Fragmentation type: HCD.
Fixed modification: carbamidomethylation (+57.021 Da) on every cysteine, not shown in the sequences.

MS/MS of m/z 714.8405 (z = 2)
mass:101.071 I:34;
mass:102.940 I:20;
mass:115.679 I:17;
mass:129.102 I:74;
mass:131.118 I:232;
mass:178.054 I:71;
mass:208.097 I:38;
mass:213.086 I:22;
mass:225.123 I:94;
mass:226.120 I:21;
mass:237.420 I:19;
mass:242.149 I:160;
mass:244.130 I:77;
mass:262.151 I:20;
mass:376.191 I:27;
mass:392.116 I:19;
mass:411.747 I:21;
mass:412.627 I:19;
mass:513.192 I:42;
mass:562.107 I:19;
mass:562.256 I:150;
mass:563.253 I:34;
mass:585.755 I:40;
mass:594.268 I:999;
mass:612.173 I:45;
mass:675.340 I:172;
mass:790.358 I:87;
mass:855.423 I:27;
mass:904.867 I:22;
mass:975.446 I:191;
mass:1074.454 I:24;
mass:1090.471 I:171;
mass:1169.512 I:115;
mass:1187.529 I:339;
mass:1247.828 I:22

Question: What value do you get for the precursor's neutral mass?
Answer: Mass (neutral) 1427.666 Da, computed as (m/z − 1.00728) × 2.

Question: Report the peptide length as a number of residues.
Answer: The peptide is 13 residues long.

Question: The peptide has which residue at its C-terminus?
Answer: Arginine (R)

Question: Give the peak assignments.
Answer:
262.15	y2
376.19	y3
562.26	y5
675.34	y6
790.36	y7
975.45	y9
1090.47	y10
1187.53	y11
594.27	y11++
242.15	b2
1169.51	y11-H2O
585.76	y11-NH3++
225.12	b2-NH3
213.09	int PN[Deamidated]
226.12	int QP
513.19	int PN[Deamidated]GQD
101.07	immonium Q

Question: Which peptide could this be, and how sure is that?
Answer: LQPN[Deamidated]GQDLGENSR [0.99]

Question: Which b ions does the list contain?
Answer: b2.

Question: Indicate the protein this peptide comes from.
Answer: Nardilysin (NRDC, O43847), residues 65 to 77.